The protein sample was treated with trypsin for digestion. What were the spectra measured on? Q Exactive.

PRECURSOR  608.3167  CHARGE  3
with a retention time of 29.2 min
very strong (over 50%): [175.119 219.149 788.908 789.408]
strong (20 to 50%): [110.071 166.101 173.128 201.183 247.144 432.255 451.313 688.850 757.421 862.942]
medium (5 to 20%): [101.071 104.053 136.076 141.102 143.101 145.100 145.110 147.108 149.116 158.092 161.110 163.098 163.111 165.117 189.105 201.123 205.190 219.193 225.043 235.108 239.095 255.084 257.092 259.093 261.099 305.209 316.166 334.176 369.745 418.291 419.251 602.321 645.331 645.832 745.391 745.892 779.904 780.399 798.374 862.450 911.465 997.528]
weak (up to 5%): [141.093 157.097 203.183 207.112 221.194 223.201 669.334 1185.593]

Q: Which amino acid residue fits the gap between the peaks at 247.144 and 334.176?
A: The gap amounts to 87.032; the matching residue is serine (S) at residue mass 87.032.

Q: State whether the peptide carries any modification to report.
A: No, there is none to report.

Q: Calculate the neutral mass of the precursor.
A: (m/z − 1.00728) × 3 = 1821.928 Da.

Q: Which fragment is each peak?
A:
104.053 → M immonium
157.097 → internal-GV
158.092 → y1-NH3
173.128 → internal-SL-CO
175.119 → y1
201.123 → internal-SL
207.112 → internal-FS-CO
219.149 → a2
235.108 → internal-FS
247.144 → b2
316.166 → b3-H2O
334.176 → b3
432.255 → y4
602.321 → p-H2O(3+)
645.331 → y12(2+)
645.832 → y12(2+)+i
688.850 → y13(2+)
745.391 → y14(2+)
757.421 → y7
779.904 → y15-H2O(2+)
780.399 → y15-NH3(2+)
788.908 → y15(2+)
789.408 → y15(2+)+i
862.450 → y16(2+)
1185.593 → y11-NH3

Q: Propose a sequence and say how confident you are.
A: VFSLSSGMTRPVETGVR (fairly confident, 90%)

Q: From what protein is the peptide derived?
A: Putative complement component c3 (C3.3, A0A3Q9U5F6), residues 147 to 163.

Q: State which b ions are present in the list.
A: b2 and b3.

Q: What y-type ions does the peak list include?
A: y1, y4, y7, y12, y13, y14, y15 and y16.

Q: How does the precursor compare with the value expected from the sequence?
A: Calculation gives m/z 608.3208, hence an error of -6.8 ppm.